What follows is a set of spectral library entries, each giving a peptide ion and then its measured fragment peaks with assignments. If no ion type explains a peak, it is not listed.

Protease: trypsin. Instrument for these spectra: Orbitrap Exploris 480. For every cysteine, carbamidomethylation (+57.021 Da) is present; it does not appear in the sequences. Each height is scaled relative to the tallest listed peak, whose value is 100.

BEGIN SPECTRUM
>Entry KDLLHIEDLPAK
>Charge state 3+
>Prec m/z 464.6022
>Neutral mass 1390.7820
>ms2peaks
110.071(79.4%) <imm H>
129.102(100.0%) <y1-H2O>
130.086(46.8%) <y1-NH3>
147.113(65.0%) <y1>
201.123(27.5%) <y2-NH3>
315.203(47.7%) <y3>
329.218(15.9%) <a3>
357.213(20.6%) <b3>
428.287(23.2%) <y4>
479.262(16.1%) <internal-DLLH>
607.356(43.3%) <b5>
672.355(43.9%) <y6>
785.439(31.1%) <y7>
922.501(57.0%) <y8>
947.483(70.2%) <b8-NH3>
964.509(52.5%) <b8>
1077.592(21.9%) <b9>
END SPECTRUM
Chance of being right: 99%